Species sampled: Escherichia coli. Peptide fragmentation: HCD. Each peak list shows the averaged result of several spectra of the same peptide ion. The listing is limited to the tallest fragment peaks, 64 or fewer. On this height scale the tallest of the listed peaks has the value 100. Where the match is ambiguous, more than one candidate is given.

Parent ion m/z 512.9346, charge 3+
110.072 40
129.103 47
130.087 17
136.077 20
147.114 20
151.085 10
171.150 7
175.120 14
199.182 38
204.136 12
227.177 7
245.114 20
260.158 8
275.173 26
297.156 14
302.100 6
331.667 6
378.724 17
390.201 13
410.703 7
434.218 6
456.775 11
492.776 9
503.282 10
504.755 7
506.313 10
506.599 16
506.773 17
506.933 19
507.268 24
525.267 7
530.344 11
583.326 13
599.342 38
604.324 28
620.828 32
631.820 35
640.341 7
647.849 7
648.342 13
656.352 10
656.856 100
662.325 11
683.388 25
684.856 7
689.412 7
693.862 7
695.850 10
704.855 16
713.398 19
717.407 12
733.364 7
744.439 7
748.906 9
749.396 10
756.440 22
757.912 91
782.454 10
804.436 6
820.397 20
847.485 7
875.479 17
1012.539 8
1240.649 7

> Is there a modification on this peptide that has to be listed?
Yes, the peptide has a sodium ion in place of a proton on D11.

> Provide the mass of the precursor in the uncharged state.
Mass (neutral) 1535.782 Da, computed as (m/z − 1.00728) × 3.

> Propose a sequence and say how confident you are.
YRNIGISAHIDAGK plus a sodium ion in place of a proton (+21.982 Da), site not determined
Reliability: almost certain

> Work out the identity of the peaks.
110.072 -> immonium H | 129.103 -> y1-H2O | 130.087 -> y1-NH3 | 136.077 -> immonium Y | 147.114 -> y1 | 204.136 -> y2 | 275.173 -> y3 | 331.667 -> y6++ | 410.703 -> y8++ | 434.218 -> b3 | 506.773 -> b9++ | 506.933 -> prec-H2O+++ | 507.268 -> prec-H2O+++ isotope | 525.267 -> y5 | 604.324 -> b5 | 631.820 -> b11++ | 662.325 -> y6 | 689.412 -> a6 | 695.850 -> b13++ | 717.407 -> b6 | 733.364 -> y7 | 804.436 -> b7 | 820.397 -> y8 | 847.485 -> a8 | 875.479 -> b8 | 1012.539 -> b9